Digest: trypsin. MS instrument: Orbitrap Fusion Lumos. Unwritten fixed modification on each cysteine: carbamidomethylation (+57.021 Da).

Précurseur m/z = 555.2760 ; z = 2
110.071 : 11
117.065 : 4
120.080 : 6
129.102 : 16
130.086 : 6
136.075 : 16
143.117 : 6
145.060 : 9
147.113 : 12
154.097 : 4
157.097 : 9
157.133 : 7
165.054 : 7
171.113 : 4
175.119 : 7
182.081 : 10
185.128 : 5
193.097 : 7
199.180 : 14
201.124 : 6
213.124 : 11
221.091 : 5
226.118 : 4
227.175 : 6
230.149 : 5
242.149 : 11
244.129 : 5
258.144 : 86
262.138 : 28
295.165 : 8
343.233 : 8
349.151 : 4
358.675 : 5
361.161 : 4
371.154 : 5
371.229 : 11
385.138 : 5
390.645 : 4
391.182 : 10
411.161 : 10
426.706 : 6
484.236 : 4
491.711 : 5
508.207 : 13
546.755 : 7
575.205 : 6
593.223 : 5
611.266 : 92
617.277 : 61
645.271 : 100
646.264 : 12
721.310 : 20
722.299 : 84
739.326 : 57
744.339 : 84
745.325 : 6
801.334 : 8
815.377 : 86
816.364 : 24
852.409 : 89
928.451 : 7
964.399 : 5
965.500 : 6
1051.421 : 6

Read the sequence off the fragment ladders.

The precursor ion at m/z 555.2760 carries charge 2+, so its neutral mass is 1108.537 Da.

For the y series, read from the C-terminus and start from water plus a proton (19.018):
y1 147.113: +128.095 = K
y2 262.138: +115.025 = D
y3 391.182: +129.044 = E
y5 611.266: +220.084 = a gap, perhaps G + Y
y6 739.326: +128.060 = Q
y7 852.409: +113.083 = L/I
y8 965.500: +113.091 = L/I
Intact peptide (MH+) less the final y ion: 144.04 = a gap, perhaps G + S

b fragments, read from the N-terminus, starting with one proton (1.007):
b2 145.060: +144.053 = a gap, perhaps G + S
b3 258.144: +113.084 = L/I
b4 371.229: +113.085 = L/I

From these steps alone: [144.053]LLQ[220.084]EDK. Leu and Ile weigh the same, so both are written L.

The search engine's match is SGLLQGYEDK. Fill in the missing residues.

- SG: calculated 144.053, observed 144.053
- GY: calculated 220.085, observed 220.084
Peptide mass: 1108.540 Da (calculated).

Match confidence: 0.99
Peak labels: 147.113 -> y1, 262.138 -> y2, 391.182 -> y3, 611.266 -> y5, 739.326 -> y6, 852.409 -> y7, 426.706 -> y7^2, 965.500 -> y8, 145.060 -> b2, 258.144 -> b3, 371.229 -> b4, 129.102 -> y1-H2O, 130.086 -> y1-NH3, 244.129 -> y2-H2O, 721.310 -> y6-H2O, 722.299 -> y6-NH3, 361.161 -> y6-H2O^2, 117.065 -> a2, 230.149 -> a3, 343.233 -> a4, 143.117 -> internal GL-CO, 171.113 -> internal GL, 193.097 -> internal GY-CO, 199.180 -> internal LL-CO, 221.091 -> internal GY, 227.175 -> internal LL, 242.149 -> internal LQ, 349.151 -> internal QGY, 136.075 -> Y immonium